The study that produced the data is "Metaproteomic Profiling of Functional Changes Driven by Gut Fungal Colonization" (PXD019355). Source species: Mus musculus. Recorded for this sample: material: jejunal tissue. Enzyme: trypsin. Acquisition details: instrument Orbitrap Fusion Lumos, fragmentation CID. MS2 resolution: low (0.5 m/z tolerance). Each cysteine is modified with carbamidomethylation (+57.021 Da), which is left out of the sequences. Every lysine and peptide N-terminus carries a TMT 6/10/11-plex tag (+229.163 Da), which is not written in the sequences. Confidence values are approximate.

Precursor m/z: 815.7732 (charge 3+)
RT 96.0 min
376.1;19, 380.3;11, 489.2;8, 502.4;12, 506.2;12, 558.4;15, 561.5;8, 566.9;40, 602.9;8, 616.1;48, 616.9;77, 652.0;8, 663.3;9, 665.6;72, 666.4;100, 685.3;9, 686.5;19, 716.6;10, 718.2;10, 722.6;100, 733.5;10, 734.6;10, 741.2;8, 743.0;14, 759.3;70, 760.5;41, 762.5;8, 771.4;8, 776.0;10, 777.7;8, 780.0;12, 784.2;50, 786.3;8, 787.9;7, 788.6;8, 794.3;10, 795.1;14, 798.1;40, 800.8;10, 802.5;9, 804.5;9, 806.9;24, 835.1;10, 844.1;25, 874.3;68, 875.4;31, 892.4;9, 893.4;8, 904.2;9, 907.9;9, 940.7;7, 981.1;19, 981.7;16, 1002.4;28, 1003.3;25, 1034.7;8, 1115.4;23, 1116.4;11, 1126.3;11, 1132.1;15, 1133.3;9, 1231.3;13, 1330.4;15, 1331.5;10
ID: TAGAGMGEVEVVIQDPTGQK (confidence 99%)
PTMs: only the fixed ones | Chemical formula: C99[13C]8H179N25[15N]2O35S | Precursor error: -0.4 ppm | Share of listed intensity explained: 45% | Cleavages seen: 10 of 19 | Source protein: Filamin-A (Flna, Q8BTM8) | Location: 408-427 | Observed mass: 2444.298 Da | Termini: one end was not made by the enzyme | Stretches of unproven order: T1-M6, G7-E8, V9-E10, T17-Q19
Interpreted peaks: 376.1 (y1); 380.3 (y5^2); 566.9 (b10^2); 616.1 (b11^2); 665.6 (b12^2); 718.2 (b6); 722.6 (b13^2); 741.2 (y5-H2O); 759.3 (y5); 771.4 (y12^2); 786.3 (b14^2); 874.3 (y6); 875.4 (y6 M+1); 892.4 (b16^2); 904.2 (b8); 1002.4 (y7); 1115.4 (y8); 1116.4 (y8 M+1); 1231.3 (b11); 1330.4 (b12); 1331.5 (b12 M+1)